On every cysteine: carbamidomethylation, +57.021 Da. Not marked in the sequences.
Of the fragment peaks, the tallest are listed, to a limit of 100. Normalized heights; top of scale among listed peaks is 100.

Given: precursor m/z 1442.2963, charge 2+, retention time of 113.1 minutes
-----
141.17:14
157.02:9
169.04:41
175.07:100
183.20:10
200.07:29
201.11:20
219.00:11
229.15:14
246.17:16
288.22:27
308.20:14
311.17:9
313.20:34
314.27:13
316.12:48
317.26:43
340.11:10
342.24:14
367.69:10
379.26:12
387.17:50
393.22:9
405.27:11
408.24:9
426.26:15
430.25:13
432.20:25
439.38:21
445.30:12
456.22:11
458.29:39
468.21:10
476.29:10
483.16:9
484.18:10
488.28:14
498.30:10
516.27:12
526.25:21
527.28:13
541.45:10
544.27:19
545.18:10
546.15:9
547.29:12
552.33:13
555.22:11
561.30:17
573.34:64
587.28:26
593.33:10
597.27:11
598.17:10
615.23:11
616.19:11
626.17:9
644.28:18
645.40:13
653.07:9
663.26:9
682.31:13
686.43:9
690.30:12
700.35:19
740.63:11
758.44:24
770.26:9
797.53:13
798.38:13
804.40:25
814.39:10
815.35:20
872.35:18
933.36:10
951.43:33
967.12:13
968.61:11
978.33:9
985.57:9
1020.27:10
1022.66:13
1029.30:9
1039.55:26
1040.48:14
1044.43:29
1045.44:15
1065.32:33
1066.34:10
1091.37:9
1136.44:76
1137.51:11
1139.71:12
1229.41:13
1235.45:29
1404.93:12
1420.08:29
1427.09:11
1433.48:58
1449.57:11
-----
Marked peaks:
  175.07 y1 +R
  246.17 y2 +A
  985.57 y10
  313.20 b3 +IAQ
  426.26 b4 +I
  229.15 y2-NH3
  408.24 b4-H2O
  597.27 b6-NH3
  157.02 a2 or y1-H2O
  1433.48 precursor-H2O^2+
Candidates:
1. IAQITSVIDGIAFQTNILALNAAVEAAR - high, 90%
Calculated mass: 2882.5866 Da | Order not fixed by the main ion series: I1-Q3, T5-L18, A19-A26

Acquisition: enzyme=trypsin. The measurements were made on Orbitrap Fusion Lumos. Fragment tolerance: 0.5 m/z.